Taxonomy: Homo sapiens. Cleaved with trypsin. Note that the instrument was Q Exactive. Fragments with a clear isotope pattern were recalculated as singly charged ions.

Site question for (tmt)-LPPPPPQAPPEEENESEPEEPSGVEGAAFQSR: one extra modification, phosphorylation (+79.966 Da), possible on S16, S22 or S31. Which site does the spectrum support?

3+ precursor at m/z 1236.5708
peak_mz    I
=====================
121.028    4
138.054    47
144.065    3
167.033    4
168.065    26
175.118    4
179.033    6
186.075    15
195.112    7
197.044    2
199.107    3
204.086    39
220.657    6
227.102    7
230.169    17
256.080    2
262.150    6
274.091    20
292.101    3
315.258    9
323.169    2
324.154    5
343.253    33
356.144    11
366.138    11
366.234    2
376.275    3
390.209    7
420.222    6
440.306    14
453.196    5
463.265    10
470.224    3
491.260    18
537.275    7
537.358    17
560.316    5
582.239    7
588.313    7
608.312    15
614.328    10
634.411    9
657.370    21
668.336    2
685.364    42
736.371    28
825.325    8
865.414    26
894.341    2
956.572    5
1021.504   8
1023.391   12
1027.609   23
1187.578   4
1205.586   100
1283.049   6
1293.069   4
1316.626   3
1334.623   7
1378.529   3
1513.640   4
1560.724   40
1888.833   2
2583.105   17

A fit to y(12)+ at 1205.586, y(13)+ at 1334.623 and y(15)+ at 1560.724 is obtained with S16 and not with S22. Modification at S16 explains y(7)+ at 736.371, y(12)+ at 1205.586 and y(15)+ at 1560.724; modification at S31 does not. The modification sits at S16, so the peptide is (tmt)-LPPPPPQAPPEEENES(ph)EPEEPSGVEGAAFQSR.

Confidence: 99%
Peaks accounted for: 175.12 y(1)+; 195.11 int. PP; 199.11 int. PE-CO; 227.10 int. PE; 230.17 cleaved tag; 262.15 y(2)+; 315.26 a(1)+; 323.17 int. PPQ; 324.15 int. PPE; 343.25 b(1)+; 356.14 int. PEE; 390.21 y(3)+; 420.22 int. PPPQ; 440.31 b(2)+; 453.20 int. PPEE; 470.22 int. PSGVE; 491.26 int. PPPQA; 537.28 y(4)+; 537.36 b(3)+; 582.24 int. PPEEE; 588.31 int. PPPPQA; 608.31 y(5)+; 614.33 int. PPPPPQ; 634.41 b(4)+; 736.37 y(7)+; 865.41 y(8)+; 956.57 b(7)+; 1021.50 y(10)+; 1027.61 b(8)+; 1187.58 y(12)-H2O+; 1205.59 y(12)+; 1316.63 y(13)-H2O+; 1334.62 y(13)+; 1560.72 y(15)+